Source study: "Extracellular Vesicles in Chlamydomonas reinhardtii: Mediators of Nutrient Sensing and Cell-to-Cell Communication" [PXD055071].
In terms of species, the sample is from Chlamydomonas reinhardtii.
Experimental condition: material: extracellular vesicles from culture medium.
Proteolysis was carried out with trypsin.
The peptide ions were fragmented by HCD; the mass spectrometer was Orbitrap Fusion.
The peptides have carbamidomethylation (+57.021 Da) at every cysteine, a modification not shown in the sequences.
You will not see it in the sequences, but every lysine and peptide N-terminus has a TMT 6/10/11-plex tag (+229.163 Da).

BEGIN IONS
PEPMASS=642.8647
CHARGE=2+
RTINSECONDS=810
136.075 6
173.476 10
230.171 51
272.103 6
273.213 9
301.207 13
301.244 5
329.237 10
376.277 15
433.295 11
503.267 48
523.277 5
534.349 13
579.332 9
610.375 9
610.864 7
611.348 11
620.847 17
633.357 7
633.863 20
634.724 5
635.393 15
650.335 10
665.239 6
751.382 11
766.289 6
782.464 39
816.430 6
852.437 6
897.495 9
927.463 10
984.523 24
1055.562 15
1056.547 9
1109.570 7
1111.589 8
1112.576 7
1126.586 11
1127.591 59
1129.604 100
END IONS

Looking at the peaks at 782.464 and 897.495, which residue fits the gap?
The separation is 115.031, consistent with aspartate (D) at residue mass 115.027.

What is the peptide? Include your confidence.
ASDFTTGK
Reliability: almost certain, 99%

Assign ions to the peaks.
230.171: tag ion, 273.213: a_1, 301.207: b_1, 376.277: y_1, 433.295: y_2, 503.267: b_3, 534.349: y_3, 633.863: precursor-18^2, 635.393: y_4, 650.335: b_4, 751.382: b_5, 782.464: y_5, 852.437: b_6, 897.495: y_6, 984.523: y_7